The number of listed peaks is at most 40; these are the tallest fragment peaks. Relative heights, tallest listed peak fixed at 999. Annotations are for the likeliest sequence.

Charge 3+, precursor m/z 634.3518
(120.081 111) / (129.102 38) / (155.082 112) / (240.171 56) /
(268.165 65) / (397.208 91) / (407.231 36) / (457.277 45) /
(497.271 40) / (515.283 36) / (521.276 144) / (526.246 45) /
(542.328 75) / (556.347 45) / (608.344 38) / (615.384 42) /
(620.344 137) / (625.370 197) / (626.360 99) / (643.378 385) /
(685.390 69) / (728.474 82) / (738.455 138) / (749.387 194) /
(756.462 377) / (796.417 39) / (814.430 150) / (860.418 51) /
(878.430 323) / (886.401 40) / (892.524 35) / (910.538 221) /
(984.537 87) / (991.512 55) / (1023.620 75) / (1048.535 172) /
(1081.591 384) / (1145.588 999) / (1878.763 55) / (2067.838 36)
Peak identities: 1145.588 is y10, 643.378 is b6, 1081.591 is y10-CH4SO, 756.462 is b7, 878.430 is y7, 910.538 is b9, 625.370 is b6-H2O, 749.387 is y6, 1048.535 is y9, 814.430 is y7-CH4SO, 521.276 is y4, 738.455 is b7-H2O, 620.344 is y5, 155.082 is internal PG, 397.208 is internal PGIE, 984.537 is y9-CH4SO, 542.328 is b5, 1023.620 is b10, 685.390 is y6-CH4SO, 268.165 is internal IPG, 991.512 is y8, 860.418 is y7-H2O, 556.347 is y5-CH4SO, 457.277 is y4-CH4SO, 615.384 is a6, 129.102 is y1-H2O, 407.231 is y3, 892.524 is b9-H2O
Interpretation: KLSVNTIPGIEEVNM[Oxidation]IK (confidence 99%)
Cleavages seen: 10 of 16
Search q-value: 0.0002
Precursor neutral mass: 1900.034 Da

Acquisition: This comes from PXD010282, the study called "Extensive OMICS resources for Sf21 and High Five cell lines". Species listed for the study: Spodoptera frugiperda and Trichoplusia ni. Recorded for this sample: strain: High Five; material: cells; extract: tryptic peptides, high pH reversed-phase prefractionated; method: MaxQuant Andromeda peak list, HCD FTMS. Digestion enzyme: trypsin. Processing: isotope clusters collapsed and converted to charge 1; other peaks left as measured.